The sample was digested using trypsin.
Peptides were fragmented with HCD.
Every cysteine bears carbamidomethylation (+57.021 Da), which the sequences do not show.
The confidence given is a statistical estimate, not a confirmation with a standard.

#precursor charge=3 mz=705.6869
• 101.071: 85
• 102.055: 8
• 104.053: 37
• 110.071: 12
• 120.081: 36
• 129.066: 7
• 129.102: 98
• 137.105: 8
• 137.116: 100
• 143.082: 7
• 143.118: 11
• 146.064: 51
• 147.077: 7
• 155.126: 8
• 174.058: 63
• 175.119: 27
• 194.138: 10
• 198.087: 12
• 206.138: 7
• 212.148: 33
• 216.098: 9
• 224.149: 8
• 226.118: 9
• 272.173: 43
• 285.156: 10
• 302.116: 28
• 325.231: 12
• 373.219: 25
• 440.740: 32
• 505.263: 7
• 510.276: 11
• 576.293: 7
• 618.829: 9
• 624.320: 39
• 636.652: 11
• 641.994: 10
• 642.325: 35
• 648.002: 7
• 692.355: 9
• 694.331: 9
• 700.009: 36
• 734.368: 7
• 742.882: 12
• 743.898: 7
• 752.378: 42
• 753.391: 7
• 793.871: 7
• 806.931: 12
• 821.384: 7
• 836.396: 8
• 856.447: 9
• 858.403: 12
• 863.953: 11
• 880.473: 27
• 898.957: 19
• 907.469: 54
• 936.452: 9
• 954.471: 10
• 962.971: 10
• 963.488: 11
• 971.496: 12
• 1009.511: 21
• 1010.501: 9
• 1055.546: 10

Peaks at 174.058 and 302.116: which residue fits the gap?
The residue mass of glutamine (Q) is 128.059, which matches the gap of 128.058.

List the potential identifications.
[Acetyl]-MQSNKTFNLEKQNHTPR (99%)

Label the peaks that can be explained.
175.119 = y1 | 272.173 = y2 | 373.219 = y3 | 510.276 = y4 | 624.320 = y5 | 752.378 = y6 | 880.473 = y7 | 440.740 = y7++ | 1009.511 = y8 | 505.263 = y8++ | 618.829 = y10++ | 692.355 = y11++ | 742.882 = y12++ | 806.931 = y13++ | 863.953 = y14++ | 907.469 = y15++ | 971.496 = y16++ | 648.002 = y16+++ | 174.058 = b1 | 302.116 = b2 | 734.368 = y6-H2O | 898.957 = y15-NH3++ | 146.064 = a1 | 700.009 = precursor-NH3+++ | 198.087 = internal-QS-H2O | 216.098 = internal-QS | 101.071 = Q immonium | 102.055 = E immonium | 104.053 = M immonium | 110.071 = H immonium | 120.081 = F immonium